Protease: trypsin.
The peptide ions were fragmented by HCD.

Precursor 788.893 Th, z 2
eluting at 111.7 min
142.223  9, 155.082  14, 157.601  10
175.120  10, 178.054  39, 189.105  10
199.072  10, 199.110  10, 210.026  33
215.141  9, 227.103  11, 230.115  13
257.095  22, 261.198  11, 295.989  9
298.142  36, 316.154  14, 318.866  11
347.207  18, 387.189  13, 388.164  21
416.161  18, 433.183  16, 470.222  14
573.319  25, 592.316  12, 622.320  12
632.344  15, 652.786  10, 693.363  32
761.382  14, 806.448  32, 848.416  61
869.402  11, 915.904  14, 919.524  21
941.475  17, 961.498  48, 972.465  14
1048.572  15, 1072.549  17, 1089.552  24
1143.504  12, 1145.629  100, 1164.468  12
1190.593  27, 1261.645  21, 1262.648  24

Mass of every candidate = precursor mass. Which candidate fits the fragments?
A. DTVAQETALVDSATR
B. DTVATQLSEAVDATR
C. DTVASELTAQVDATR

B. The b and y ions that match come to 6 for A, 10 for B and 6 for C.

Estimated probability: 0.99
Peak assignments: y8 at 848.416; y9 at 961.498; b3-H2O at 298.142; y10 at 1089.552; y12+i at 1262.648; y12 at 1261.645; y3 at 347.207; y6 at 632.344; b5-H2O at 470.222; b3 at 316.154; y7 at 761.382; b4 at 387.189; y12-H2O²⁺ at 622.320; y1 at 175.120; b2-H2O at 199.072
Looks chimeric with: FGGGNPELLTQMVSK, charge 2, m/z 789.40; its peaks: b5 at 433.183; y5 at 592.316; y6 at 693.363; y7 at 806.448; y9 at 1048.572; y10 at 1145.629